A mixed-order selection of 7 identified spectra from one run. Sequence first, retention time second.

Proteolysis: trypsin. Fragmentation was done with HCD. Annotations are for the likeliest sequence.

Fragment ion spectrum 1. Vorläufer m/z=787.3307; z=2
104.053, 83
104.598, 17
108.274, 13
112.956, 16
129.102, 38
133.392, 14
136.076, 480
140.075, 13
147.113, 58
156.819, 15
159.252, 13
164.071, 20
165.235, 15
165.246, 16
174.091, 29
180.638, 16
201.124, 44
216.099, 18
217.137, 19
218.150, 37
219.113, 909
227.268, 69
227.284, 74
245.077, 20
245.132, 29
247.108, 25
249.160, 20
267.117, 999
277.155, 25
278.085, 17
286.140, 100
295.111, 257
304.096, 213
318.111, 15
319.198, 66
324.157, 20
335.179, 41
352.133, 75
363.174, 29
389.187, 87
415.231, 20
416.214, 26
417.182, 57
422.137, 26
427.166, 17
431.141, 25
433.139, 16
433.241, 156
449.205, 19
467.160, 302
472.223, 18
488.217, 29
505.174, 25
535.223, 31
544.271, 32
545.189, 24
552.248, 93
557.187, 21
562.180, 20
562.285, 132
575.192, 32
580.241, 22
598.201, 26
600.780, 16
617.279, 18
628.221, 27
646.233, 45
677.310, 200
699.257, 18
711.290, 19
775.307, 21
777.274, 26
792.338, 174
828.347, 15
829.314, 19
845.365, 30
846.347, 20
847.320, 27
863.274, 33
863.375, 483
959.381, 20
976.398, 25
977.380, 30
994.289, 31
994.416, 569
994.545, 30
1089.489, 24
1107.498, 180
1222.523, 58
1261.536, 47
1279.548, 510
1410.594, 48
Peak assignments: y1 +K 147.11; y2 +A 218.15; y3 +T 319.20; y4 +N 433.24; y5 +E 562.29; y6 +D 677.31; y7 +D 792.34; y8 +A 863.38; y9 +M 994.42; y10 +I 1107.50; y11 +D 1222.52; y12 +G 1279.55; y13 +M 1410.59; b2 +YM 295.11; b3 +G 352.13; b4 +D 467.16; b5 +I 580.24; b6 +M 711.29; y1-H2O 129.10; y2-NH3 201.12; y4-H2O 415.23; y4-NH3 416.21; y5-H2O 544.27; y7-NH3 775.31; y8-H2O 845.37; y8-NH3 846.35; y9-H2O 976.40; y9-NH3 977.38; y10-H2O 1089.49; y12-H2O 1261.54; a2 267.12; a5 552.25; NT internal 216.10; IM-CO internal 217.14; DE internal 245.08; IM internal 245.13; GDI internal 286.14; MGD internal 304.10; MAD internal 318.11; MGDI internal 417.18; ADDE internal 431.14; MADD internal 433.14; imm(M) 104.05; imm(Y) 136.08
Plausible peptides: {"YMGDIMADDENTAK": "99%"}
Elution time: 30.0 minutes

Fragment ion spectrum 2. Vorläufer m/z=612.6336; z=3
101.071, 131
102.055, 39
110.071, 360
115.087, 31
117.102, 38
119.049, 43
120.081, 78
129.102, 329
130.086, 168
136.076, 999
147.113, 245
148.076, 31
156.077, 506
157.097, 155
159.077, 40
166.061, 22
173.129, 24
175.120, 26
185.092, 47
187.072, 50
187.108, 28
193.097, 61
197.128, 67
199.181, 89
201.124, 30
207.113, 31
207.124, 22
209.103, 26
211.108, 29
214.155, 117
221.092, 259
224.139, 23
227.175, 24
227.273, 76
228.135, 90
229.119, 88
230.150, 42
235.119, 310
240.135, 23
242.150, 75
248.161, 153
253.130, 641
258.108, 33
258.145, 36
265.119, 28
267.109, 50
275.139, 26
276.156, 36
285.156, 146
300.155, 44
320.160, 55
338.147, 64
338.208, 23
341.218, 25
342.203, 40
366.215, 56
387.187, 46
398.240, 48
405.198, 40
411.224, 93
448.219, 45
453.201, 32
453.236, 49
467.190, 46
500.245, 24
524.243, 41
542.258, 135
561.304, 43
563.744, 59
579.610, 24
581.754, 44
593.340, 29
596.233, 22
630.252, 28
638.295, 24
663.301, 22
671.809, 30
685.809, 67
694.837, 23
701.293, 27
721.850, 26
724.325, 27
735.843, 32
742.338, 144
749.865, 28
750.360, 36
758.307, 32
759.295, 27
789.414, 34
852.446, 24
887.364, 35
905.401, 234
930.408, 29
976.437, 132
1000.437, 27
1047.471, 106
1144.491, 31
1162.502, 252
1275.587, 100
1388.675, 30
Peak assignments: y1 +K 147.11; y2 +E 276.16; y3 +E 405.20; y4 +H 542.26; y6 +EA 742.34; y7 +Y 905.40; y7(2+) 453.20; y8 +A 976.44; y9 +A 1047.47; y9(2+) 524.24; y10 +D 1162.50; y10(2+) 581.75; y11 +I 1275.59; y11(2+) 638.30; y12 +L 1388.68; y12(2+) 694.84; b2 +YG 221.09; b3 +V 320.16; b4 +Q 448.22; b5 +L 561.30; b7 +ID 789.41; y1-H2O 129.10; y1-NH3 130.09; y2-H2O 258.15; y3-H2O 387.19; y6-H2O 724.33; y10-H2O 1144.49; y13-H2O(2+) 749.87; y13-NH3(2+) 750.36; a2 193.10; GV internal 157.10; DA-CO internal 159.08; DA internal 187.07; LI-CO internal 199.18; ID-CO internal 201.12; AH internal 209.10; QL-CO internal 214.16; LI internal 227.18; VQ internal 228.14; ID internal 229.12; QL internal 242.15; DAA internal 258.11; HE internal 267.11; GVQ internal 285.16; IDA internal 300.16; EAH internal 338.15; VQL internal 341.22; LID internal 342.20; GVQL internal 398.24; EAHE internal 467.19; imm(Q) 101.07; imm(E) 102.06; imm(H) 110.07; imm(Y) 136.08
Plausible peptides: {"YGVQLIDAAYEAHEEK": "99%"}
Elution time: 38.6 minutes

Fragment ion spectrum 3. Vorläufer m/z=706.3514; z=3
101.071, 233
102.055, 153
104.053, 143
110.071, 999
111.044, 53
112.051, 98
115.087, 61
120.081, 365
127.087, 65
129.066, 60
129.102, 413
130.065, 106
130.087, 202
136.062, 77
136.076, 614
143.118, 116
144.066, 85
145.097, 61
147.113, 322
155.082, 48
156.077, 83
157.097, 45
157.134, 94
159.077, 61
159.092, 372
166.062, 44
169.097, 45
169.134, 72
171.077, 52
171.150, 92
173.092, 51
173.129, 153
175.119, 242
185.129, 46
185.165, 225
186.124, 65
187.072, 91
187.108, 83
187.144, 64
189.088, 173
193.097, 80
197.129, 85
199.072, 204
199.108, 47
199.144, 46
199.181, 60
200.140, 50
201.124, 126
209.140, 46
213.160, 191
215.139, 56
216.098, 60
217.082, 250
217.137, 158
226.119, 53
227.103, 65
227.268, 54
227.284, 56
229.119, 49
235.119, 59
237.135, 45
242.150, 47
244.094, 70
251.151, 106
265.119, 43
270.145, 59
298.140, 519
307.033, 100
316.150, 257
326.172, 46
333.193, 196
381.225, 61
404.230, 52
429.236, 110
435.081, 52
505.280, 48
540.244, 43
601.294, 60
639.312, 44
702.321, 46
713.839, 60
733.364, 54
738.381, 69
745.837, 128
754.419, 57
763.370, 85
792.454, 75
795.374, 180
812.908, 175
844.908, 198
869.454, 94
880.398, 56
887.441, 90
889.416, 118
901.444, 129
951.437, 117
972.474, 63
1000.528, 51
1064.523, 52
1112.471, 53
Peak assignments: y1 +K 147.11; y2 +W 333.19; y3 +A 404.23; y4 +T 505.28; y6 +NN 733.36; y7 +M[Oxidation] 880.40; y8 +A 951.44; y9 +L 1064.52; y10(2+) +H 601.29; y12(2+) +SD 702.32; y13(2+) +S 745.84; y14(2+) +V 795.37; y15(2+) +V 844.91; y16(2+) +I 901.44; b2 +DT 217.08; b3 +V 316.15; b4 +I 429.24; y1-H2O 129.10; y1-NH3 130.09; y8-CH4SO 887.44; y9-CH4SO 1000.53; y13-CH4SO(2+) 713.84; y14-CH4SO(2+) 763.37; y15-CH4SO(2+) 812.91; y16-CH4SO(2+) 869.45; b2-H2O 199.07; b3-H2O 298.14; a2 189.09; TA-CO internal 145.10; TA-H2O internal 155.08; LA-CO internal 157.13; VS-H2O internal 169.10; VV-CO internal 171.15; TA internal 173.09; TV-CO internal 173.13; LA internal 185.13; VI-CO internal 185.17; VS internal 187.11; VV internal 199.14; TV internal 201.12; VI internal 213.16; NT internal 216.10; HL internal 251.15; imm(M) 104.05; imm(H) 110.07; imm(W) 159.09
Plausible peptides: {"DTVIVVSSDHLAM[Oxidation]NNTAWK": "99%"}
Elution time: 40.1 minutes

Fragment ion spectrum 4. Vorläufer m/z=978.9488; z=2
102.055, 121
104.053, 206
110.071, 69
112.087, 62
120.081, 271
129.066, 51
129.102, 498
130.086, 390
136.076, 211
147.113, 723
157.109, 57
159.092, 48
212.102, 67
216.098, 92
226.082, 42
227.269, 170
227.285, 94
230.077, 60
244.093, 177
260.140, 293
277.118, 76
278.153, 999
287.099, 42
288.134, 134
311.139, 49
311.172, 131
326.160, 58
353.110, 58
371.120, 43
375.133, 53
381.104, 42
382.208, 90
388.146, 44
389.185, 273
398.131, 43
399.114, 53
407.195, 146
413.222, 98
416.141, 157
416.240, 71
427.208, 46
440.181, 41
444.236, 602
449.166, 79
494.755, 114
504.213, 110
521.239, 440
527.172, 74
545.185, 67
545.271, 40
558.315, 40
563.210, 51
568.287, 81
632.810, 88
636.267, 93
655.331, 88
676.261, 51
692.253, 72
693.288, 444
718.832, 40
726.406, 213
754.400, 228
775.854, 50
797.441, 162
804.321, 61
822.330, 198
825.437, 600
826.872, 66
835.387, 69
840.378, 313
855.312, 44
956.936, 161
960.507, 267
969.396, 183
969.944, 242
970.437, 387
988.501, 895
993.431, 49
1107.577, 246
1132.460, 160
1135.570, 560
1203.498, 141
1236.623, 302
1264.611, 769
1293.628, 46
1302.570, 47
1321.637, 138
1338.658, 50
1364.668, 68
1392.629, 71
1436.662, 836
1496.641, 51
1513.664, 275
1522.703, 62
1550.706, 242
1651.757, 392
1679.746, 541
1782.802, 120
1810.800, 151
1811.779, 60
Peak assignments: y1 +K 147.11; y2 +M 278.15; y3 +E 407.20; y4 +N 521.24; y5 +D 636.27; y6 +G 693.29; y7 +E 822.33; y8 +F 969.40; y9 +Y 1132.46; y10 +A 1203.50; y11 +V 1302.57; y13 +PN 1513.66; y14(2+) +R 835.39; b2 +TW 288.13; b3 +R 444.24; b5 +PN 655.33; b6 +V 754.40; b7 +A 825.44; b8 +Y 988.50; b8(2+) 494.76; b9 +F 1135.57; b9(2+) 568.29; b10 +E 1264.61; b10(2+) 632.81; b11 +G 1321.64; b12 +D 1436.66; b12(2+) 718.83; b13 +N 1550.71; b13(2+) 775.85; b14 +E 1679.75; b14(2+) 840.38; b15 +M 1810.80; y1-H2O 129.10; y1-NH3 130.09; y3-H2O 389.19; y4-NH3 504.21; y6-NH3 676.26; y7-H2O 804.32; y13-NH3 1496.64; y14-H2O 1651.76; y14-NH3(2+) 826.87; b3-NH3 427.21; a2 260.14; a3 416.24; a6 726.41; a7 797.44; a8 960.51; a9 1107.58; a10 1236.62; a13 1522.70; a15 1782.80; precursor-H2O(2+) 969.94; precursor-NH3(2+) 970.44; PN internal 212.10; NE-CO internal 216.10; NE-H2O internal 226.08; DN internal 230.08; NE internal 244.09; FE internal 277.12; GDN internal 287.10; YF internal 311.14; PNV internal 311.17; NEM internal 375.13; PNVA internal 382.21; EGDN internal 416.14; YFE internal 440.18; FEGD internal 449.17; PNVAY internal 545.27; imm(E) 102.06; imm(M) 104.05; imm(R-NH3) 112.09; imm(F) 120.08; imm(Y) 136.08; imm(W) 159.09
Plausible peptides: {"TWRPNVAYFEGDNEMK": "99%"}
Elution time: 41.3 minutes

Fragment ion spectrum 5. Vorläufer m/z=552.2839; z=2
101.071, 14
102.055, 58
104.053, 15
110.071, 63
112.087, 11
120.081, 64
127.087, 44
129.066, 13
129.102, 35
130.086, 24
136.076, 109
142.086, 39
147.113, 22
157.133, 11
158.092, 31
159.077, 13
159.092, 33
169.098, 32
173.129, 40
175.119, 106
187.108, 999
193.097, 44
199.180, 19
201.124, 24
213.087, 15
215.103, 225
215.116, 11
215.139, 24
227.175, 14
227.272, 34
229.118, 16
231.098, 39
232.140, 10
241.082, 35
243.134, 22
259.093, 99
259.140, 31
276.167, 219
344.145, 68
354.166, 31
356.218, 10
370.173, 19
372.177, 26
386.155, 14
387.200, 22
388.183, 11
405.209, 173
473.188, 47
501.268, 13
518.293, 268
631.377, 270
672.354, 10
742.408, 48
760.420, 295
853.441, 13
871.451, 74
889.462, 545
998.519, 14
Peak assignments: y1 +R 175.12; y2 +T 276.17; y3 +E 405.21; y4 +L 518.29; y5 +L 631.38; y6 +E 760.42; y7 +E 889.46; b2 +DV 215.10; b3 +E 344.15; b4 +E 473.19; y1-NH3 158.09; y2-NH3 259.14; y3-H2O 387.20; y3-NH3 388.18; y4-NH3 501.27; y6-H2O 742.41; y7-H2O 871.45; a2 187.11; LL-CO internal 199.18; VE-CO internal 201.12; ET-H2O internal 213.09; EL-CO internal 215.14; LL internal 227.18; VE internal 229.12; ET internal 231.10; EE-H2O internal 241.08; EL internal 243.13; EE internal 259.09; EEL-H2O internal 354.17; ELL internal 356.22; EEL internal 372.18; imm(E) 102.06; imm(R-NH3) 112.09
Plausible peptides: {"DVEELLETR": "99%"}
Elution time: 42.8 minutes

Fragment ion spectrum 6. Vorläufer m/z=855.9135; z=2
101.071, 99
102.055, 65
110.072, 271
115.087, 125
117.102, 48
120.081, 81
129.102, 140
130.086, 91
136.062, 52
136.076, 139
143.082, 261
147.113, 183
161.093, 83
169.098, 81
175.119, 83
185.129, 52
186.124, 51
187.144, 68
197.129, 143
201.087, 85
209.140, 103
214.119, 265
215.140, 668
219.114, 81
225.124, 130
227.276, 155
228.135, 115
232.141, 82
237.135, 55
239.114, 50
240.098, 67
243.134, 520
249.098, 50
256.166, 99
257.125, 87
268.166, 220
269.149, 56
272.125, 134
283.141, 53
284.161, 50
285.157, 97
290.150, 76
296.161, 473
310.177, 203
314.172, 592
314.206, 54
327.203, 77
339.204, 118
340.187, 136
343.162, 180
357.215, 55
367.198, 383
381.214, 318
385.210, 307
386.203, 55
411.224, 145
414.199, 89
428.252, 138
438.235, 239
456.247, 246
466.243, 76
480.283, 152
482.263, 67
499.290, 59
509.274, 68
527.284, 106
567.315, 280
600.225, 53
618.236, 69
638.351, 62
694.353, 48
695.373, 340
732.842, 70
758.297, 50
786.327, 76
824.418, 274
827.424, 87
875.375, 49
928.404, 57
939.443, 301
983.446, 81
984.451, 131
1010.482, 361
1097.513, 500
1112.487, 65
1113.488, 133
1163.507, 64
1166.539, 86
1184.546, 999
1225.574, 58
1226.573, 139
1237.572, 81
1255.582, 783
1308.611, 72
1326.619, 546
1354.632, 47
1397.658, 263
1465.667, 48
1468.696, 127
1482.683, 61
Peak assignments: y1 +K 147.11; y2 +Y 310.18; y3 +A 381.21; y4 +V 480.28; y5 +S 567.32; y6 +A 638.35; y7 +G 695.37; y8 +E 824.42; y9 +D 939.44; y10 +A 1010.48; y11 +S 1097.51; y12 +S 1184.55; y13 +A 1255.58; y14 +A 1326.62; y15 +A 1397.66; y16 +A 1468.70; b2 +EL 243.13; b3 +A 314.17; b4 +A 385.21; b5 +A 456.25; b6 +A 527.28; y1-H2O 129.10; y1-NH3 130.09; y12-H2O 1166.54; y13-H2O 1237.57; y14-H2O 1308.61; b2-H2O 225.12; b3-H2O 296.16; b4-H2O 367.20; b5-H2O 438.24; b6-H2O 509.27; a1 102.06; a2 215.14; a4 357.22; a5 428.25; a6 499.29; AA-CO internal 115.09; AA internal 143.08; LA internal 185.13; AAA internal 214.12; LAA internal 256.17; AAAA internal 285.16; LAAA internal 327.20; imm(Y) 136.08
Plausible peptides: {"ELAAAASSADEGASVAYK": "99%"}
Elution time: 27.7 minutes

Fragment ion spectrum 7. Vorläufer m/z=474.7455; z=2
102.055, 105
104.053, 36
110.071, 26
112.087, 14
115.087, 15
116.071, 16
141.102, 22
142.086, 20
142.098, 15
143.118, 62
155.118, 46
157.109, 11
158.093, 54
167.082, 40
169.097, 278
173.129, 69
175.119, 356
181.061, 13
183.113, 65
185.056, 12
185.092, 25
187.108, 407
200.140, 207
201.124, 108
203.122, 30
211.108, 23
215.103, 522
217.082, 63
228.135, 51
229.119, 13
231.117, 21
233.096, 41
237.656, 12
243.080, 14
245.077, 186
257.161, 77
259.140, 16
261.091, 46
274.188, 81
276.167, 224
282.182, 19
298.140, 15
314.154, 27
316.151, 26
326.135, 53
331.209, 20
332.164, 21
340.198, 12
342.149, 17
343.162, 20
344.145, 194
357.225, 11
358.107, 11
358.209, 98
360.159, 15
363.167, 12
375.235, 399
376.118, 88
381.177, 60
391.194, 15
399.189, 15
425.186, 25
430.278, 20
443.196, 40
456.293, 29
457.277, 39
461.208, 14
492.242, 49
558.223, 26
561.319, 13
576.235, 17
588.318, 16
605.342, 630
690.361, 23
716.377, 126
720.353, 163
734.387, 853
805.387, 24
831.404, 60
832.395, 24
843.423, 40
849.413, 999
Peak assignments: y1 +R 175.12; y2 +V 274.19; y3 +T 375.24; y4(2+) +V 237.66; y5 +M 605.34; y6 +E 734.39; y7 +D 849.41; b2 +VD 215.10; b3 +E 344.15; y1-H2O 157.11; y1-NH3 158.09; y2-NH3 257.16; y3-H2O 357.23; y3-NH3 358.21; y4-H2O 456.29; y4-NH3 457.28; y5-NH3 588.32; y6-H2O 716.38; y7-H2O 831.40; y7-NH3 832.40; b3-H2O 326.14; a2 187.11; a3 316.15; VT-CO internal 173.13; VT-H2O internal 183.11; VT internal 201.12; MV-CO internal 203.12; DE-CO internal 217.08; MV internal 231.12; EM-CO internal 233.10; EM-H2O internal 243.08; DE internal 245.08; EM internal 261.09; MVT-H2O internal 314.15; MVT internal 332.16; EMV-H2O internal 342.15; DEM-H2O internal 358.11; EMV internal 360.16; DEM internal 376.12; EMVT internal 461.21; imm(E) 102.06; imm(M) 104.05; imm(R-NH3) 112.09
Plausible peptides: {"VDEMVTVR": "99%"}
Elution time: 17.9 minutes